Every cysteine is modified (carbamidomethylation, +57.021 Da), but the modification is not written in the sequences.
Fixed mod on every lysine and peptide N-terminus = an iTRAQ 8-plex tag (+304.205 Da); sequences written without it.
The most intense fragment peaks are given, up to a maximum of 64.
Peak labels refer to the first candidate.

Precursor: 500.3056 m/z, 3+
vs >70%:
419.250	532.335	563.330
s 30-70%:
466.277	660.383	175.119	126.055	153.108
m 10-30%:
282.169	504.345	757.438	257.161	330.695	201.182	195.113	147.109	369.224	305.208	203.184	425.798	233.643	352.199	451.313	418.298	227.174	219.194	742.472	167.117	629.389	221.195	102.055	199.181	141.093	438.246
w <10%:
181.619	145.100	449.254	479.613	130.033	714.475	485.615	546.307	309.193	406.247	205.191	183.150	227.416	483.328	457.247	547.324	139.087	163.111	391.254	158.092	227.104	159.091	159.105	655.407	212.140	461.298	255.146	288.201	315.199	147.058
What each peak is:
m/z 175.119: y1+
m/z 369.224: y3+
m/z 466.277: y4+
m/z 233.643: y4++
m/z 563.330: y5+
m/z 282.169: y5++
m/z 660.383: y6+
m/z 330.695: y6++
m/z 757.438: y7+
m/z 419.250: b1+
m/z 532.335: b2+
m/z 629.389: b3+
m/z 742.472: b4+
m/z 158.092: y1-NH3+
m/z 255.146: y2-NH3+
m/z 352.199: y3-NH3+
m/z 449.254: y4-NH3+
m/z 546.307: y5-NH3+
m/z 504.345: a2+
m/z 167.117: int PP-CO
m/z 195.113: int PP
ID: NLPLPPPPPPR
Chance of being right: 0.99
Mods: only the fixed ones
Precursor error: -1.6 ppm
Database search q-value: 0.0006
Order not fixed by the main ion series: none

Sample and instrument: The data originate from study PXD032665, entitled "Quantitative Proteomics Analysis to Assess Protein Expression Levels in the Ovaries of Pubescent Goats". Source species: Capra hircus. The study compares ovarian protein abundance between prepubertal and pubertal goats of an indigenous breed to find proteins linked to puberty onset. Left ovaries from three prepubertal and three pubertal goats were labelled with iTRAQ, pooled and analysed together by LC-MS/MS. Recorded for this sample: strain: Anhui white goat; material: ovary; itraq mix: prepubertal and pubertal ovaries. Protein digestion was performed with trypsin. MS/MS acquired on Q Exactive HF.